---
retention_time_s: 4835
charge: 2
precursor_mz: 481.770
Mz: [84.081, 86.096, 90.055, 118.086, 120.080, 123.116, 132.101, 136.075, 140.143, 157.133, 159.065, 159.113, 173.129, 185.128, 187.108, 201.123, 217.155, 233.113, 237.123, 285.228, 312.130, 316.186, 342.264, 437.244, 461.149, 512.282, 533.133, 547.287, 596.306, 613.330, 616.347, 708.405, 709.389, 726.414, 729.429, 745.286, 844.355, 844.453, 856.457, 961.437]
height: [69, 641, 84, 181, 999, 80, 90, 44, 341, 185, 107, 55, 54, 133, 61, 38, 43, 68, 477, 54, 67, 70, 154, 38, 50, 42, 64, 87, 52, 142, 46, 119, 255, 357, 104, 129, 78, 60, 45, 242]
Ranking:
1. ALVNNTIFA (0.98)
Mods: none
Elemental formula: C44H71N11O13
Calculated mass: 961.5233 Da
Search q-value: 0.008
Taxon: Homo sapiens
Order not shown by the fragments: A1-L2, V3-N5
Annotation: 90.055 is y1, 237.123 is y2, 185.128 is b2, 512.282 is b5, 613.330 is b6, 726.414 is b7, 547.287 is y5-H2O, 596.306 is b6-NH3, 708.405 is b7-H2O, 709.389 is b7-NH3, 856.457 is b8-NH3, 157.133 is a2, 86.096 is L/I immonium, 120.080 is F immonium

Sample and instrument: Species of origin: Homo sapiens. Conditions of this sample: run type: fraction series; strain: SK-N-MC expressing HLA-A*02:01; material: cells; health: Ewing sarcoma; treatment: untreated; extract: HLA class I peptides (bb7.2 immunoprecipitation); fraction: 3. The experiment did not involve protease digestion of the sample. Acquisition instrument: Orbitrap Fusion.